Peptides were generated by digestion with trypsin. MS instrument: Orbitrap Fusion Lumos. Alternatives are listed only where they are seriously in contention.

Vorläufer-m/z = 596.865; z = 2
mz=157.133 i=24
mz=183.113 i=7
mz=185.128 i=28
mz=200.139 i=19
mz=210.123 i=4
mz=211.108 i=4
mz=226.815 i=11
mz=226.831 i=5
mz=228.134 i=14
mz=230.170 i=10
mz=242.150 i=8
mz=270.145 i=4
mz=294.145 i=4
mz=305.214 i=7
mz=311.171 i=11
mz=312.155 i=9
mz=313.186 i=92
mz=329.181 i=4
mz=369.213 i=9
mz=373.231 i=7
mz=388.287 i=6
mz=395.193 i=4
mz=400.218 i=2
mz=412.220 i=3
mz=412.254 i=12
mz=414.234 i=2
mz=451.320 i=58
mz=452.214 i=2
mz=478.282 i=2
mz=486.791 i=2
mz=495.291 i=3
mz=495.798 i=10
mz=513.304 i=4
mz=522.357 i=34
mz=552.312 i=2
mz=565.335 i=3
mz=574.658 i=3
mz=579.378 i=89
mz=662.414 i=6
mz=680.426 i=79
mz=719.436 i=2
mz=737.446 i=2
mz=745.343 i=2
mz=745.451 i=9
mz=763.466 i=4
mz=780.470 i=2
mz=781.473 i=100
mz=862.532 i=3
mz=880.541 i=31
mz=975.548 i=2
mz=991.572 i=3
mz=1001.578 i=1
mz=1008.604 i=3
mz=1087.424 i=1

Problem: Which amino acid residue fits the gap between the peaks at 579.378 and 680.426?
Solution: Subtraction gives 101.048, which matches the residue mass of threonine (T) (101.048).

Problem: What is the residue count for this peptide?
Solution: 9 residues long.

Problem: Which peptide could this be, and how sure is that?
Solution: AIQVTTGAK(+304.21)
Reliability: near certain, 99%

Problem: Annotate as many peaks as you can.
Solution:
mz,ion
157.133,a2
185.128,b2
200.139,int QV-CO
228.134,int QV
242.150,int IQ
305.214,whole tag
311.171,int QVT-H2O
313.186,b3
329.181,int QVT
412.254,b4
451.320,y1
495.291,b5-H2O
495.798,y7-H2O++
513.304,b5
522.357,y2
579.378,y3
662.414,y4-H2O
680.426,y4
763.466,y5-H2O
781.473,y5
862.532,y6-H2O
880.541,y6
991.572,y7-NH3
1008.604,y7